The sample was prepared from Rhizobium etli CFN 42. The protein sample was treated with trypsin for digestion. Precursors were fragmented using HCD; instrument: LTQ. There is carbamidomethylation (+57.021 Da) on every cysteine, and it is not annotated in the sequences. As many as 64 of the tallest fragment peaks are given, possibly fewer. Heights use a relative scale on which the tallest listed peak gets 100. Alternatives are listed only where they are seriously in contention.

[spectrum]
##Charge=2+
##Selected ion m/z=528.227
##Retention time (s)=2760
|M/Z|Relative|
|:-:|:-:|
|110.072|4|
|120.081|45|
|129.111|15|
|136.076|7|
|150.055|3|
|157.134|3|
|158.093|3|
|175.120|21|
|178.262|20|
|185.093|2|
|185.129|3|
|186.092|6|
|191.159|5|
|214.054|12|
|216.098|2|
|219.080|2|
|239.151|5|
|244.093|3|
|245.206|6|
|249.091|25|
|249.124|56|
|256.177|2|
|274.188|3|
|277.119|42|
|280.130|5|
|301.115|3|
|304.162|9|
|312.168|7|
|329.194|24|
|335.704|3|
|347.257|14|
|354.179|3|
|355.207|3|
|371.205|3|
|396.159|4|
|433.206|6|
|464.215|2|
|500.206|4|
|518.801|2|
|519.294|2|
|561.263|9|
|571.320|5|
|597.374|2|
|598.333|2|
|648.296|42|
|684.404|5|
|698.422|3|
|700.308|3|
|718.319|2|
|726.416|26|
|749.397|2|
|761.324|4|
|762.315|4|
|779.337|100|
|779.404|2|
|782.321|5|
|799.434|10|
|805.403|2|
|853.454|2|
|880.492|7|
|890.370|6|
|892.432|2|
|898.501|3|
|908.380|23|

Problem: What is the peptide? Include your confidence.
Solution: FEMSQEER 99%

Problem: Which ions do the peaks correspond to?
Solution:
- y6, 779.337
- a2, 249.124
- Imm-F, 120.081
- b2, 277.119
- y5, 648.296
- y7, 908.380
- y1, 175.120
- y4, 561.263
- y2, 304.162
- y3, 433.206
- y7-H2O, 890.370
- y6-NH3, 762.315
- y6-H2O, 761.324
- y1-NH3, 158.093
- internal SQ, 216.098
- internal MS, 219.080